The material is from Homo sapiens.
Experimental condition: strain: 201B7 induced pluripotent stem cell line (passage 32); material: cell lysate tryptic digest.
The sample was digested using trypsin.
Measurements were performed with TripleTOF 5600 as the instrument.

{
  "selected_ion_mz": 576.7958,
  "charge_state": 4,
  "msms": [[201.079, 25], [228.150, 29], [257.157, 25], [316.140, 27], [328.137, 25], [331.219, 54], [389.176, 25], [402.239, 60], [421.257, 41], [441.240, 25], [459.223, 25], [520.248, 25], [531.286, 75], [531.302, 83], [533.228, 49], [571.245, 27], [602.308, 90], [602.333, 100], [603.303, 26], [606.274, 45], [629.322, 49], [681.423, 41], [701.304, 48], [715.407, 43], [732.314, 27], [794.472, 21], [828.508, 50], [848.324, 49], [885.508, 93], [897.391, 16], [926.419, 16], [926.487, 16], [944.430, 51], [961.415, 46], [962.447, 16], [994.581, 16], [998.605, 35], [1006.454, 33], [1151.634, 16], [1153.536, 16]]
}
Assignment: TQTSDPAM(+15.99)LPTM(+15.99)IGLLAEAGVR
How sure: 0.90
Elemental formula: C97H166N26O34S2; Theoretical neutral mass: 2303.1501 Da; Precursor mass error: +1.7 ppm; Explained intensity: 41%; Bonds covered: 10 of 21; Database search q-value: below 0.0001; Source protein: D-3-phosphoglycerate dehydrogenase (PHGDH, O43175); Protein's organism: Homo sapiens; Order not fixed by the main ion series: T1-D5, P6-A7, M8-L9, P10-M12, A19-R22
Interpreted peaks: 257.157 (y2-NH3+); 402.239 (y4+); 459.223 (internal M(+15.99)LPT); 531.286 (y5+); 533.228 (b5+); 602.333 (y6+); 701.304 (b7+); 715.407 (y7+); 828.508 (y8+); 885.508 (y9+); 961.415 (b9+); 998.605 (y10+)